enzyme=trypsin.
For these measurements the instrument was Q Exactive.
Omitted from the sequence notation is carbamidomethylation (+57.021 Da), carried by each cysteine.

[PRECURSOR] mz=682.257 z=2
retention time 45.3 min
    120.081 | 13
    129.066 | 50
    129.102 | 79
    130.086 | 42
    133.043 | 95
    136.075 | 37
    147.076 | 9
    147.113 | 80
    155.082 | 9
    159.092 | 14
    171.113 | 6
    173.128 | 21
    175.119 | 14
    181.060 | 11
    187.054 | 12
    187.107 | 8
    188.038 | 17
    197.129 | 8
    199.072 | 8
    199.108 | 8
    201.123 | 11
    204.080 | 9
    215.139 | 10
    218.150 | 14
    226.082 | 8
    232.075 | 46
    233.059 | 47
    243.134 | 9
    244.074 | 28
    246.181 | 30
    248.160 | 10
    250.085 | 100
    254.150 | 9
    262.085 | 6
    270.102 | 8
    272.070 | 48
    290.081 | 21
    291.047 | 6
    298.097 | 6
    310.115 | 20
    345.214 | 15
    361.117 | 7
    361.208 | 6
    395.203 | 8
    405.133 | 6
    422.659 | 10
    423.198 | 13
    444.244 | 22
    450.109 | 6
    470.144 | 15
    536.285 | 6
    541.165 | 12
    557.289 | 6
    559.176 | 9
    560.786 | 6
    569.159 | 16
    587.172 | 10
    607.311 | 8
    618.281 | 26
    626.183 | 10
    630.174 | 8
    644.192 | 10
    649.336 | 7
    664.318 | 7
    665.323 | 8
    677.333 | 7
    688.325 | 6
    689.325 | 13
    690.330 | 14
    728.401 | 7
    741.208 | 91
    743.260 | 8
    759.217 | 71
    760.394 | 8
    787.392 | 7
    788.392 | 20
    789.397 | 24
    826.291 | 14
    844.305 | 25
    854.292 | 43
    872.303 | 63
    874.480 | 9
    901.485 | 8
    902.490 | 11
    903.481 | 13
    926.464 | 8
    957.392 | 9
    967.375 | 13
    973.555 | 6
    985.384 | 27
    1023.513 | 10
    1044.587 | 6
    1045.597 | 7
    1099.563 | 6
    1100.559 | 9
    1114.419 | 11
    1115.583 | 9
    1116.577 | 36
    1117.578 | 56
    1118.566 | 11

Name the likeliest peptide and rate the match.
{"ECCHGDLLECA": "99%"}

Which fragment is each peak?
imm(C(cam)) = 133.043, y2-18 = 232.075, y2 = 250.085, a2 = 262.085, b2-18 = 272.070, b2 = 290.081, int. HGD = 310.115, y3-18 = 361.117, int. HGDL = 423.198, b3 = 450.109, int. CHGD = 470.144, a4 = 559.176, b4-18 = 569.159, b4 = 587.172, b5-18 = 626.183, b5 = 644.192, b6-18 = 741.208, b6 = 759.217, a7 = 844.305, b7-18 = 854.292, b7 = 872.303, a8 = 957.392, b8-18 = 967.375, b8 = 985.384, b9 = 1114.419

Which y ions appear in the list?
y2.

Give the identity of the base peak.
The peak at m/z 250.085 is assigned to y2, which represents the last 2 residues (CA), charge 1+.

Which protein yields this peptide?
Albumin (ALB, P02769, Bos taurus), residues 267 to 277; number of other genes with the same peptide: 1.

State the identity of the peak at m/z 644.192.
At m/z 644.192: b5, corresponding to the first 5 residues (ECCHG), charge 1+.